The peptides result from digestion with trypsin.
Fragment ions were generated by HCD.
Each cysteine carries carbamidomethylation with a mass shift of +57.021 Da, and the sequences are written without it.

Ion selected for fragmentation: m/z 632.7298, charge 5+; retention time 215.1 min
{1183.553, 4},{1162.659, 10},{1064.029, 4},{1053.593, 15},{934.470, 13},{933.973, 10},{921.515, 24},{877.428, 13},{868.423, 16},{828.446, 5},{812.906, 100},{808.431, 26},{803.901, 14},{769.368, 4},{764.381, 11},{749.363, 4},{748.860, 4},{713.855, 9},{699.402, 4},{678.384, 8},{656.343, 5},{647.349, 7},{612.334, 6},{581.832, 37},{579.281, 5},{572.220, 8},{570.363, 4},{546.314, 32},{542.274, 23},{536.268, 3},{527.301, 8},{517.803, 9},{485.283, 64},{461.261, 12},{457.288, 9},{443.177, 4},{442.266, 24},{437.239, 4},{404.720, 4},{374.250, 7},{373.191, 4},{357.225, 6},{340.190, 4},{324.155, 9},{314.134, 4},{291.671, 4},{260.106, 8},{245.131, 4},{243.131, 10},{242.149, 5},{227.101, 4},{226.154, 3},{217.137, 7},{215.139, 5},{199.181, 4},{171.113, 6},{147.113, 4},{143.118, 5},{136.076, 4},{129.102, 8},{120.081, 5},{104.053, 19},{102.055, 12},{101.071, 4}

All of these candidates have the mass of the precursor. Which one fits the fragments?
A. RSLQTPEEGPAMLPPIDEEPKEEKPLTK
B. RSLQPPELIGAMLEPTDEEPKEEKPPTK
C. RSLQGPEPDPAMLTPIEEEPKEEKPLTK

It's B: RSLQPPELIGAMLEPTDEEPKEEKPPTK. The b and y ions that match come to 3 for A, 26 for B and 3 for C.

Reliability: firm
Peak identities:
mz,ion
101.07,Imm-Q
102.06,Imm-E
104.05,Imm-M
129.10,y1-H2O
143.12,IG-CO internal
147.11,y1
171.11,IG internal
217.14,ML-CO internal
226.15,PK internal
227.10,PE internal
242.15,LQ internal
245.13,ML internal
260.11,GAM internal
291.67,b5 2+
314.13,PTD internal
324.16,PPE internal
357.23,b3
373.19,IGAM internal
404.72,b7 2+
437.24,PPEL internal
442.27,y4
443.18,EPTD internal
457.29,a4
461.26,b8 2+
485.28,b4
517.80,b9 2+
527.30,y9 2+
542.27,y14 3+
546.31,b10 2+
570.36,y5
572.22,PTDEE internal
581.83,b11 2+
612.33,PKEEK internal
647.35,b12 2+
656.34,y11 2+
699.40,y6
713.86,y12 2+
764.38,y13 2+
803.90,y14-H2O 2+
808.43,b7
812.91,y14 2+
828.45,y7
868.42,y15-H2O 2+
877.43,y15 2+
921.52,b8
933.97,y16 2+
934.47,y16 2+ isotope
1053.59,y9
1162.66,b11